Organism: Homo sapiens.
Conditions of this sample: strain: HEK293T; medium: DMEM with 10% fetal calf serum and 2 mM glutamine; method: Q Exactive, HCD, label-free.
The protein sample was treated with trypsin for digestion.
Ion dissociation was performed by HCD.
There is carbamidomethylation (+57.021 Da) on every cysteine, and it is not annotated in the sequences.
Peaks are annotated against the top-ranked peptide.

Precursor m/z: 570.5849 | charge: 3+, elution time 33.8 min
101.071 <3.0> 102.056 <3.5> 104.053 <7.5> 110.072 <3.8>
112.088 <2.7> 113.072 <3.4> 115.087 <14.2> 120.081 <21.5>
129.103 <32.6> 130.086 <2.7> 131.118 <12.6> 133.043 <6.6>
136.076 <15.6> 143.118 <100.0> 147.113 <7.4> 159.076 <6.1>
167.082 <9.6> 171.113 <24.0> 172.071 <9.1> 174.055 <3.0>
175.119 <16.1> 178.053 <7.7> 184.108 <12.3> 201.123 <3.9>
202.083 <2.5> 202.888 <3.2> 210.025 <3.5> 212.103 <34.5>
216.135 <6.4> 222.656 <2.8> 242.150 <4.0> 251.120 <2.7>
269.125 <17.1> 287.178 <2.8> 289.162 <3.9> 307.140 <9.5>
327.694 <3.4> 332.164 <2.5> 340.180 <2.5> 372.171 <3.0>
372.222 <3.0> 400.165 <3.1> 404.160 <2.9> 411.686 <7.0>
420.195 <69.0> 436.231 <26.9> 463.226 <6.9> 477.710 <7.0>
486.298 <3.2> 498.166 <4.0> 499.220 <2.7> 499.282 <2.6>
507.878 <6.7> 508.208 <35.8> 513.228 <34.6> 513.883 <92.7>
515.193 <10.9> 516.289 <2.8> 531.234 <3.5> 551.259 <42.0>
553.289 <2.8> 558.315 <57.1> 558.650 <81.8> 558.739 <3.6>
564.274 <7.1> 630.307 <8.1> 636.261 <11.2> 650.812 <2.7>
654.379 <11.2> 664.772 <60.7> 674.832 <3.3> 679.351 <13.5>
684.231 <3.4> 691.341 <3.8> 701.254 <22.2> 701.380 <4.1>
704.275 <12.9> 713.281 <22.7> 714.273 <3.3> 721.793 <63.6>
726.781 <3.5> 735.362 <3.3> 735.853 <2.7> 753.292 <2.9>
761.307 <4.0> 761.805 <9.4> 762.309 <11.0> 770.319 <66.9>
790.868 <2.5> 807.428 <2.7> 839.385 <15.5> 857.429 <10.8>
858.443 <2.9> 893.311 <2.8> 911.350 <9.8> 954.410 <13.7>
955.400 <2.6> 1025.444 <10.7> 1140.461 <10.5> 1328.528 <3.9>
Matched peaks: [(104.053, "imm. M"), (112.088, "imm. R-NH3"), (120.081, "imm. F"), (133.043, "imm. C(cam)"), (143.118, "a(2)"), (171.113, "b(2)"), (172.071, "internal NG"), (175.119, "y(1)"), (184.108, "internal PN-CO"), (212.103, "internal PN"), (269.125, "internal PNG"), (289.162, "y(2)"), (340.180, "y(5)++"), (400.165, "internal PNGM"), (404.160, "internal DCK"), (411.686, "y(6)-NH3++"), (420.195, "y(6)++"), (436.231, "y(3)"), (477.710, "y(7)++"), (513.228, "y(8)++"), (513.883, "y(13)+++"), (515.193, "internal PNGMD"), (551.259, "y(4)"), (636.261, "y(10)++"), (664.772, "y(11)++"), (679.351, "y(5)"), (713.281, "y(12)-NH3++"), (721.793, "y(12)++"), (761.307, "y(13)-H2O++"), (761.805, "y(13)-NH3++"), (762.309, "y(13)-NH3++ M+1"), (770.319, "y(13)++"), (839.385, "y(6)"), (954.410, "y(7)"), (1025.444, "y(8)"), (1328.528, "y(11)")]
Call: GLPNGMDADCKDFNR [near certain]
Modified residues: only the fixed ones | Theoretical neutral mass: 1708.7297 Da | Precursor mass error: +1.8 ppm | Bond coverage: 12 of 14 | Species: Homo sapiens | Order not fixed by the main ion series: G1-L2, M6-D7